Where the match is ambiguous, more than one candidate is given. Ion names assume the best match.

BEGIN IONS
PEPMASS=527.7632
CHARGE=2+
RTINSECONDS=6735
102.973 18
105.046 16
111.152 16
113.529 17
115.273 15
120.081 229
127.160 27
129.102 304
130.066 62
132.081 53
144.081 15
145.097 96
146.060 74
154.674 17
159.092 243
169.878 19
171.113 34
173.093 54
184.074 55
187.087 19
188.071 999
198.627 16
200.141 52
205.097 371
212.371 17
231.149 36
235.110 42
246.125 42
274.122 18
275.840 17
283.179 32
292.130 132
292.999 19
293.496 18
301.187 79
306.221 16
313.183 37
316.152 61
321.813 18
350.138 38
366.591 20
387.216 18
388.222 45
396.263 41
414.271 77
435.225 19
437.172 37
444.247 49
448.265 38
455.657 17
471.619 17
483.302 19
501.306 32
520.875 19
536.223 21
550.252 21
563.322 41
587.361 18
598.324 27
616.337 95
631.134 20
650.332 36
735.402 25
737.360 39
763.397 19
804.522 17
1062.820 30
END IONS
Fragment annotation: 205.097 y1, 159.092 immonium W, 120.081 immonium F, 292.130 y2, 145.097 a2, 616.337 b6, 301.187 b3, 414.271 b4, 316.152 ISD internal, 173.093 b2, 444.247 KISD internal, 396.263 b4-H2O, 350.138 SDF internal, 283.179 b3-H2O, 501.306 b5, 598.324 b6-H2O, 735.402 a7, 536.223 y4-H2O, 763.397 b7, 187.087 y1-H2O, 483.302 b5-H2O, 274.122 y2-H2O
Putative IDs:
#1 TAKISDFSW (0.99)
PTMs: none
Formula: C49H71N11O15
Calculated monoisotopic mass: 1053.5131 Da
Precursor mass error: -1.2 ppm
Bonds covered: 7 of 8
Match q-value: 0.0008
Neutral mass: 1053.512 Da

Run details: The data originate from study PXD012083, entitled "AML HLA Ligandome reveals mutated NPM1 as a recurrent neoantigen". The sample derives from Homo sapiens. Cell lysis, HLA class I capture with W6/32 or HLA-DR capture with L243 on Protein A Sepharose, acetic acid elution, MWCO filtration, C18 StageTip desalting; nanoLC-MS/MS on in-house C18 columns, Orbitrap Elite (patients) or Fusion Lumos (cell lines). Conditions of this sample: material: peripheral blood mononuclear cells; clinical group: acute myeloid leukemia; extract: HLA-bound peptides (immunoprecipitation). No protease step here; the peptides were measured undigested. The peptide ions were fragmented by HCD.